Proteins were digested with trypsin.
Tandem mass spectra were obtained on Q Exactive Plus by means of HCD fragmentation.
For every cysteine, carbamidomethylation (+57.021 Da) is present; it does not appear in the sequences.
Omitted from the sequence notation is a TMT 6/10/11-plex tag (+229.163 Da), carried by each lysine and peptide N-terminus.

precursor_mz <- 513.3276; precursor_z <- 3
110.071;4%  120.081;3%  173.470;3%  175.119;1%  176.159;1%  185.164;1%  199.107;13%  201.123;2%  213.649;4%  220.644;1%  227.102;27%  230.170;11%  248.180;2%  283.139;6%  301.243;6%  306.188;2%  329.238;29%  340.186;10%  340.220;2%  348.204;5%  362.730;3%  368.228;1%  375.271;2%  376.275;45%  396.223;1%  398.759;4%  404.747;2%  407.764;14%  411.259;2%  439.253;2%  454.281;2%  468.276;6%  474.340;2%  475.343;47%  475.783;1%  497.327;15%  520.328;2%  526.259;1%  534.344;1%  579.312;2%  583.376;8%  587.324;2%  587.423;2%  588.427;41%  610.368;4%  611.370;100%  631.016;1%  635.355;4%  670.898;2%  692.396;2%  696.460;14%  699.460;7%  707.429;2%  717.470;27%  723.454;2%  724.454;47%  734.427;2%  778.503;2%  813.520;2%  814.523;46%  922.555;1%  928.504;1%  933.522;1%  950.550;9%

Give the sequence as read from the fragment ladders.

From precursor m/z 513.3276 and charge 3+, the neutral mass comes to 1536.961 Da.

y fragments, read from the C-terminus, starting with one water and one proton (19.018):
y1 376.275: +357.257 = K(+229.16)
y2 475.343: +99.068 = V
y3 588.427: +113.084 = L/I
y4 717.470: +129.043 = E
y5 814.523: +97.053 = P
From the final y ion to the whole peptide (MH+): 723.45 = a gap, not read here

The b series goes from the N-terminus, and its starting value is a proton (1.007):
b1 329.238: +328.231 = V with the terminal +229.16
b3 497.327: +168.089 = a gap that could be A + P
b4 611.370: +114.043 = N
b5 724.454: +113.084 = L/I
b7 950.550: +226.096 = a gap that could be E + P
Subtracting water and the last b ion from MH+: 569.41 = a gap, not read here

So far the sequence reads V[168.089]NLPELVK, with masses in place of the unread parts. L stands for leucine or isoleucine, which have the same mass.

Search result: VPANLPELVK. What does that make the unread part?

168.089 Da is PA, whose residues add up to 168.090.
Whole peptide: calculated 1536.965 Da, measured 1536.961.

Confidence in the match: 99%
Ion assignments:
199.107  internal PE-CO
227.102  internal PE
230.170  whole tag
283.139  internal PAN
301.243  a1
329.238  b1
340.186  internal LPE
376.275  y1
396.223  internal PANL
398.759  y5-H2O++
407.764  y5++
439.253  internal PELV
475.343  y2
497.327  b3
583.376  a4
588.427  y3
611.370  b4
696.460  a5
699.460  y4-H2O
707.429  b5-NH3
717.470  y4
724.454  b5
814.523  y5
922.555  a7
933.522  b7-NH3
950.550  b7